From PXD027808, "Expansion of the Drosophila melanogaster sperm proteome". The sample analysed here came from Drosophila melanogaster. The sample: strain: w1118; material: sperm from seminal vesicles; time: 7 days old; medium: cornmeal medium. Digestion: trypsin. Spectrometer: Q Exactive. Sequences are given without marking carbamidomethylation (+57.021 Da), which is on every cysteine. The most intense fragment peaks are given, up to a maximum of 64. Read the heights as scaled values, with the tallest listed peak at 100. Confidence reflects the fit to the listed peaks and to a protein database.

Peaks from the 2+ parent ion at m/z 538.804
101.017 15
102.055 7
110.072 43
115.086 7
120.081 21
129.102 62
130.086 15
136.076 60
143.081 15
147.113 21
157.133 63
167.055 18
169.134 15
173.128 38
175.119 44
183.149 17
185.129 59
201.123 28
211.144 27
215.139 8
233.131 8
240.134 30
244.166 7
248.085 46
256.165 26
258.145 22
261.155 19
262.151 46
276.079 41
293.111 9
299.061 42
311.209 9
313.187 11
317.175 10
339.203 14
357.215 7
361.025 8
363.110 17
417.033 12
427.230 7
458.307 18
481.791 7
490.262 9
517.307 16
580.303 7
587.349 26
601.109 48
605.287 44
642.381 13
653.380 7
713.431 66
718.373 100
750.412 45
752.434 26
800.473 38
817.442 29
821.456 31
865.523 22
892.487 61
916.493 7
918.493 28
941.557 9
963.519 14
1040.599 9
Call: LAAAYELVAR
Reliability: 90%
PTMs: none | Elemental formula: C49H81N13O14 | Explained intensity: 28% | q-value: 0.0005 | Precursor neutral mass: 1075.593 Da
Marked peaks:
ion	m/z
immonium E	102.055
immonium Y	136.076
a2	157.133
y1	175.119
b2	185.129
b3	256.165
y4	458.307
b5	490.262
y5	587.349
y6	750.412
y7	821.456
y8	892.487
y9	963.519
Probably mixed in: GVTVLDIDSR [z=2] - b3 258.145, y2 262.151, b4 357.215, y5 605.287, y6 718.373, y7 817.442, y8 918.493